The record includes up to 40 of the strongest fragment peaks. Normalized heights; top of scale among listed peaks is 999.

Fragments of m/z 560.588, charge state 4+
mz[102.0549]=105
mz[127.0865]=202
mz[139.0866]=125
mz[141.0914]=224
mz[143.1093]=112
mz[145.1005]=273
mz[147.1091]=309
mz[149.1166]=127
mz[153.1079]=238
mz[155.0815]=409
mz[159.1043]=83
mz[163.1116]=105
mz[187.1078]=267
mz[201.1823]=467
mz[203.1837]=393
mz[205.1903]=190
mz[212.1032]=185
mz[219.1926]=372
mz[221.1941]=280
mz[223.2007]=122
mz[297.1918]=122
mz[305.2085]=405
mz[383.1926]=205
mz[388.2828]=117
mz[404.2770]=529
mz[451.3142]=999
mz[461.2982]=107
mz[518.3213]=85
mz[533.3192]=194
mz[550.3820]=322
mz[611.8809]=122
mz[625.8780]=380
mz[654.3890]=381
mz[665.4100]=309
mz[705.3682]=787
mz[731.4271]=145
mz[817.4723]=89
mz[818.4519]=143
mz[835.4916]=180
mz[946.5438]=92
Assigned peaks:
- 102.0549: immonium E
- 127.0865: int(GP-CO)
- 155.0815: int(GP)
- 212.1032: int(GPG)
- 305.2085: intact tag
- 383.1926: int(PGID)
- 404.2770: b1
- 451.3142: y1
- 533.3192: b2
- 550.3820: y2
- 625.8780: b6^2+
- 654.3890: b7^2+
- 665.4100: y3
- 705.3682: b4
- 731.4271: b9^2+
- 818.4519: b5
Candidate sequences: {"[iTRAQ8plex]-VEGDLK[iTRAQ8plex]GPGIDVK[iTRAQ8plex]": "99%"}
PTMs: an iTRAQ 8-plex tag on the N-terminus, an iTRAQ 8-plex tag on K6 and an iTRAQ 8-plex tag on K13
Molecular formula: C79[13C]21H171N24[15N]3O29
Calculated mass: 2238.3352 Da
Explained intensity: 55%
Bonds covered: 10 of 12
Order taken from the database: G3-D4, P8-G9

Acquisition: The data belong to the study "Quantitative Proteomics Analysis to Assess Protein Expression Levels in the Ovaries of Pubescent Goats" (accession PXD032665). The sample analysed here came from Capra hircus. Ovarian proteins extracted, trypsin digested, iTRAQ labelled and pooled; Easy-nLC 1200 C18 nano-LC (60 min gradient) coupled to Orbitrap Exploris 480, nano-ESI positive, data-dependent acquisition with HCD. The sample: strain: Anhui white goat; material: ovary; itraq mix: prepubertal and pubertal ovaries. Enzyme: trypsin.